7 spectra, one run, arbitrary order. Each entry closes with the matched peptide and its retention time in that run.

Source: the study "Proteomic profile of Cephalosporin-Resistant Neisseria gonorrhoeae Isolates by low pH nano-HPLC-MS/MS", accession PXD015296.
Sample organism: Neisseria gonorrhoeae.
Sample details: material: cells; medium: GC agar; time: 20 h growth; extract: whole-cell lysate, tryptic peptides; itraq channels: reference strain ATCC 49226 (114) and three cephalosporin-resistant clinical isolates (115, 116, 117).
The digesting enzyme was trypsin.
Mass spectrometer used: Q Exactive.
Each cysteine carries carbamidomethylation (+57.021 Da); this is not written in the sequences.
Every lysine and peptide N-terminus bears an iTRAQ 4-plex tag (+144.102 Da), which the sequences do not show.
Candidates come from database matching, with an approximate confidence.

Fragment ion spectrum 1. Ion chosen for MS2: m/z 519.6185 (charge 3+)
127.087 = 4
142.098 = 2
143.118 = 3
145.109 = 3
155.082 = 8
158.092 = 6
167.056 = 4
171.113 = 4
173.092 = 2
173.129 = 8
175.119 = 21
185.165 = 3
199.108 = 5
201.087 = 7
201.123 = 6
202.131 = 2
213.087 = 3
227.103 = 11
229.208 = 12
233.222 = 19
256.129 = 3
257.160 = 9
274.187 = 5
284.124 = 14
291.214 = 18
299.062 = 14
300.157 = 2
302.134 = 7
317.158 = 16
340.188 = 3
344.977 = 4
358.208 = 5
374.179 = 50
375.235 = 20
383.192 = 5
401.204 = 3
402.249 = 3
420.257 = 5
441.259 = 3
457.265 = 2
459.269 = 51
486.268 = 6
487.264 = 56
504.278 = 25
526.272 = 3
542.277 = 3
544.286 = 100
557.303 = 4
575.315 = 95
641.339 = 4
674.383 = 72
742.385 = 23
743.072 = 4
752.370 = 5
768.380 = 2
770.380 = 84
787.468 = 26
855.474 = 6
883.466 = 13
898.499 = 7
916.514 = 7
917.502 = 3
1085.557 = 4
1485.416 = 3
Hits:
1) GDGIGPEIVAETVR (99%)
Identified fragments:
127.087  internal-GP-CO
143.118  internal-GI-CO
145.109  intact tag
155.082  internal-GP
158.092  y1-NH3
171.113  internal-GI
173.092  internal-AE-CO
173.129  internal-TV-CO
175.119  y1
199.108  internal-PE-CO
201.087  internal-AE
201.123  internal-TV
202.131  b1
227.103  internal-PE
257.160  y2-NH3
274.187  y2
284.124  internal-GPE
300.157  internal-VAE
302.134  internal-AET
317.158  b2
340.188  internal-PEI
358.208  y3-NH3
374.179  b3
375.235  y3
401.204  internal-VAET
459.269  a4
486.268  y4-H2O
487.264  b4
504.278  y4
526.272  b5-H2O
544.286  b5
557.303  y5-H2O
575.315  y5
641.339  b6
674.383  y6
742.385  a7
752.370  b7-H2O
770.380  b7
787.468  y7
855.474  a8
883.466  b8
898.499  y8-H2O
916.514  y8
Elution time: 66.6 minutes

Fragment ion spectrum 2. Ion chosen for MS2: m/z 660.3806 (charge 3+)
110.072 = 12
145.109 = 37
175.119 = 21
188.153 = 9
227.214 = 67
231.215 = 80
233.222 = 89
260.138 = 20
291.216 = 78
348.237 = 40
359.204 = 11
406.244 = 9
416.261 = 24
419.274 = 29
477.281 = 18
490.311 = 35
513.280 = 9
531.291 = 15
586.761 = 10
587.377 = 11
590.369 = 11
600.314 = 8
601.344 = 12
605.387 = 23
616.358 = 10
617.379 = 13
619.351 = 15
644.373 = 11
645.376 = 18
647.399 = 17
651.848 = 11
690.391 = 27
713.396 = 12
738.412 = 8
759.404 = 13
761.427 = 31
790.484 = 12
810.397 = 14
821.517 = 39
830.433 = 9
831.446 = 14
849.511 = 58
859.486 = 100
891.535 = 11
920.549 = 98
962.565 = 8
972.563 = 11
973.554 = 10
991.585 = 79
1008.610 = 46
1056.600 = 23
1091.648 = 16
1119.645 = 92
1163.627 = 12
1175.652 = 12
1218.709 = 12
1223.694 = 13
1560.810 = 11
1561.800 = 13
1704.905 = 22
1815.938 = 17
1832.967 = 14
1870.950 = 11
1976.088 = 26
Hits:
1) KSTPFAAQVAAEAAGK (99%)
Identified fragments:
145.109  intact tag
291.216  y1
348.237  y2
419.274  y3
490.311  y4
587.377  b3-H2O
601.344  y5-H2O
605.387  b3
619.351  y5
645.376  b10++
690.391  y6
738.412  y14++
761.427  y7
821.517  a5
849.511  b5
920.549  b6
991.585  b7
1091.648  a8
1119.645  b8
1218.709  b9
Likely co-fragmented peptide: DVATSLIADK (2+), giving b2 359.204, y2 406.244, y3 477.281, b4 531.291, y4 590.369, y6 790.484, y8 962.565
Elution time: 54.7 minutes

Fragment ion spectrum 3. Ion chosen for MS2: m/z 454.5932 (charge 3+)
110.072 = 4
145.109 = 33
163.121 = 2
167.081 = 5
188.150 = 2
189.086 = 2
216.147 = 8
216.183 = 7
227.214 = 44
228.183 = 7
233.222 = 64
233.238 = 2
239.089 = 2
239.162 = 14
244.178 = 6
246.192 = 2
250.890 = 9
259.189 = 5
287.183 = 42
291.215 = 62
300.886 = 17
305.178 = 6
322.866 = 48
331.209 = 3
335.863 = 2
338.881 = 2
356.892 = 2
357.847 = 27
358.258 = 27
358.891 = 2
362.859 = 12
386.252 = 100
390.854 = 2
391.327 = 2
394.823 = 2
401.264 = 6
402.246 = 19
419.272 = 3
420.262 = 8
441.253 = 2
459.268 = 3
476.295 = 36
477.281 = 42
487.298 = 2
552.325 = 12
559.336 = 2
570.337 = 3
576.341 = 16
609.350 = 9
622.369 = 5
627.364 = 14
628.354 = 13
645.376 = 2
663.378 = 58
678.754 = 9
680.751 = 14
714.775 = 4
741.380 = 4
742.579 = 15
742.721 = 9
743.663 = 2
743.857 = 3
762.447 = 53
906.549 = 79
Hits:
1) AAVPSGASTGQK (99%)
Identified fragments:
145.109  intact tag
188.150  a1
216.147  b1
259.189  a2
287.183  b2
291.215  y1
358.258  a3
386.252  b3
401.264  y2-H2O
402.246  y2-NH3
419.272  y2
459.268  y3-NH3
476.295  y3
552.325  b5-H2O
559.336  y4-H2O
570.337  b5
609.350  b6-H2O
627.364  b6
Elution time: 23.5 minutes

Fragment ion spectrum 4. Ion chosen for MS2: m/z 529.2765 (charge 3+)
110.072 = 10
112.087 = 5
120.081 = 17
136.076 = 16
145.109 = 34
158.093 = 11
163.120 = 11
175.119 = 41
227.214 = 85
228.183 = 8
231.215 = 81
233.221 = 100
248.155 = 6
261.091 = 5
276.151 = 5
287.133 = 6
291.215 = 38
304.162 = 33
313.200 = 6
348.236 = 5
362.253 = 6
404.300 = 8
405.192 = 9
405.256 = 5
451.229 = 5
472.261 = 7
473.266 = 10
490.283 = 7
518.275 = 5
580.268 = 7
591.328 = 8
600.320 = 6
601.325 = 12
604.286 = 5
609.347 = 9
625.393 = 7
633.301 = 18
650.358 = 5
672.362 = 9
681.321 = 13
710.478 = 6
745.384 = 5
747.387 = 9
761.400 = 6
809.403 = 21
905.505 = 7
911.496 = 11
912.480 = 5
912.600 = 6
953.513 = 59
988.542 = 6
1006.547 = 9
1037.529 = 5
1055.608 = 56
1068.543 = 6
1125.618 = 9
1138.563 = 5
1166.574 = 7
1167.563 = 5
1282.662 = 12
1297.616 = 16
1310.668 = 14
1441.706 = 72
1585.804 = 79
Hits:
1) MELDKTFEER (99%)
Identified fragments:
112.087  R-NH3 immonium
120.081  F immonium
145.109  intact tag
158.093  y1-NH3
175.119  y1
248.155  a1
276.151  b1
287.133  y2-NH3
304.162  y2
405.192  b2
490.283  a3
518.275  b3
580.268  y4
591.328  y8++
633.301  b4
650.358  internal-KTFE
681.321  y5
905.505  b5
953.513  y6
988.542  b6-H2O
1006.547  b6
1068.543  y7
1282.662  b8
1310.668  y9
1585.804  parent
Elution time: 48.9 minutes

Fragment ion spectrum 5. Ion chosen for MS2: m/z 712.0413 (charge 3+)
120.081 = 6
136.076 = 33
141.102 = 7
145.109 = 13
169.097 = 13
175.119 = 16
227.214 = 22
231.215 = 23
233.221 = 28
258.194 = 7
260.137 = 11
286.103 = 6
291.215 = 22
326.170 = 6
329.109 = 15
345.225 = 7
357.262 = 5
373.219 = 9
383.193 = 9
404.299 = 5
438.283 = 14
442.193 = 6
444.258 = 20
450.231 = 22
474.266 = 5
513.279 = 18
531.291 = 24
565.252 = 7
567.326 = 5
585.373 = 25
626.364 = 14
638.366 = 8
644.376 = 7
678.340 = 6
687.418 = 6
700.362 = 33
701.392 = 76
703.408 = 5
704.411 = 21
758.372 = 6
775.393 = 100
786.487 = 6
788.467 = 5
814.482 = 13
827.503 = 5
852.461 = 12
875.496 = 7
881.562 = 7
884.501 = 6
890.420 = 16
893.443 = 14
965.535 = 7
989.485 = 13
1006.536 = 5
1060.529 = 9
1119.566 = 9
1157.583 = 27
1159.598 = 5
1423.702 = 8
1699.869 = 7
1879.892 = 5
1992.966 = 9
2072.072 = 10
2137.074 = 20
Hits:
1) DIASLGIYPAVDPLDSTSR (99%)
Identified fragments:
136.076  Y immonium
141.102  internal-PA-CO
145.109  intact tag
169.097  internal-PA
175.119  y1
260.137  b1
326.170  internal-DPL
345.225  a2
373.219  b2
383.193  internal-PAVD
444.258  b3
450.231  y4
513.279  b4-H2O
531.291  b4
565.252  y5
626.364  b5-H2O
644.376  b5
678.340  y6
701.392  b6
758.372  y7-NH3
775.393  y7
786.487  a7
814.482  b7
890.420  y8
989.485  y9
1060.529  y10
1157.583  y11
Elution time: 88.2 minutes

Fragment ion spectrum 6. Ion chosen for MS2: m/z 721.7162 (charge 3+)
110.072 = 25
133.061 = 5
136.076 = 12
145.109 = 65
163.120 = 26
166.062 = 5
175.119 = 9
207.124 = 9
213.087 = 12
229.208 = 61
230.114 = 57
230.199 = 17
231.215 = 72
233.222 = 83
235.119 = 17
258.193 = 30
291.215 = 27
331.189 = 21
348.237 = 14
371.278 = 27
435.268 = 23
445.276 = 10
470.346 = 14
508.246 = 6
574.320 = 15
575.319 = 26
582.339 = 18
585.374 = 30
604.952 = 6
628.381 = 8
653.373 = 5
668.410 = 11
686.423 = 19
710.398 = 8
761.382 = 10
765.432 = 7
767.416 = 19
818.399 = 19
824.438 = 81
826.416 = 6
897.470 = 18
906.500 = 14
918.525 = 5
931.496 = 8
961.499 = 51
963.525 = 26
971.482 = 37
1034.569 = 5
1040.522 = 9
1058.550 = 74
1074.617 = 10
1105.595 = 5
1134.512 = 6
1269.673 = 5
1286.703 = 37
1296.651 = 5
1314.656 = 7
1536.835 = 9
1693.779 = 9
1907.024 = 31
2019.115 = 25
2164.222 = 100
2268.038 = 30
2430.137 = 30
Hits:
1) IIVDTYGGAAPHGGGAFSGK (99%)
Identified fragments:
110.072  H immonium
136.076  Y immonium
145.109  intact tag
230.199  a1
258.193  b1
291.215  y1
348.237  y2
371.278  b2
435.268  y3
470.346  b3
582.339  y4
585.374  b4
653.373  y5
668.410  b5-H2O
686.423  b5
710.398  y6
767.416  y7
824.438  y8
906.500  b7
961.499  y9
963.525  b8
1034.569  b9
1058.550  y10
1105.595  b10
1296.651  y14-H2O
1314.656  y14
Likely co-fragmented peptide: IIGAEHIPDRPSVICAK (3+), giving b5 628.381, y7 918.525, y8 1074.617, y10 1286.703, y12 1536.835, y16 1907.024
Elution time: 55.4 minutes

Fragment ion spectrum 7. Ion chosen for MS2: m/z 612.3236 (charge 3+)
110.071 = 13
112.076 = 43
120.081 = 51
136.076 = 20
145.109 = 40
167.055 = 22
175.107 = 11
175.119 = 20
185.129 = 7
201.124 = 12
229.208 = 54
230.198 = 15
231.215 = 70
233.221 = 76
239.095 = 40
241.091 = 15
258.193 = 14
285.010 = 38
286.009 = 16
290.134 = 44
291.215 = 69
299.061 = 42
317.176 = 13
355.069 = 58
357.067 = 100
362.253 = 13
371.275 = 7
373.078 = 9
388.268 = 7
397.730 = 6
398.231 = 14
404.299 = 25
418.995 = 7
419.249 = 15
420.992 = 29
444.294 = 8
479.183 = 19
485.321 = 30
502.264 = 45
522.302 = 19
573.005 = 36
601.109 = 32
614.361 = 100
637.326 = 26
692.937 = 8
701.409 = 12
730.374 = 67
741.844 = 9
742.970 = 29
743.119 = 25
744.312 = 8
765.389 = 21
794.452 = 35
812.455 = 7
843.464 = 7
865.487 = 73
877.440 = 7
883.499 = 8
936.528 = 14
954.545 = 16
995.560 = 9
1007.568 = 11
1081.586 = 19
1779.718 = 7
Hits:
1) IEDIDLNLQDFISR (90%)
Identified fragments:
120.081  F immonium
145.109  intact tag
175.119  y1
230.198  a1
258.193  b1
502.264  b3
522.302  y4
637.326  y5
730.374  b5
765.389  y6
843.464  b6
Elution time: 98.7 minutes